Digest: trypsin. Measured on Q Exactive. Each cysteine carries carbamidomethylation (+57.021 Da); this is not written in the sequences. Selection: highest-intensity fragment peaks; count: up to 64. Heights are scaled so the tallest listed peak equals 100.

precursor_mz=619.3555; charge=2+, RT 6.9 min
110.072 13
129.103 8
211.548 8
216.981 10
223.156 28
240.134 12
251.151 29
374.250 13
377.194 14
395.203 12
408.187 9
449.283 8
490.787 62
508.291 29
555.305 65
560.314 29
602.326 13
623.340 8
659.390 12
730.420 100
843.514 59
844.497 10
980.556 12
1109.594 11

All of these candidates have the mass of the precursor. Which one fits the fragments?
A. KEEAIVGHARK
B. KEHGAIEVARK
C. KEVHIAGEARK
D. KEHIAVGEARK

Which one? D, KEHIAVGEARK. b and y ions with a match: 5 for A, 7 for B, 6 for C and 11 for D.

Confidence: 99%
Fragment assignments: {"110.072": "imm H", "129.103": "y1-H2O+", "223.156": "HI-CO internal", "240.134": "b2-H2O+", "251.151": "HI internal", "374.250": "y3+", "377.194": "b3-H2O+", "395.203": "b3+", "490.787": "y9++", "508.291": "b4+", "555.305": "y10++", "560.314": "y5+", "659.390": "y6+", "730.420": "y7+", "843.514": "y8+", "980.556": "y9+", "1109.594": "y10+"}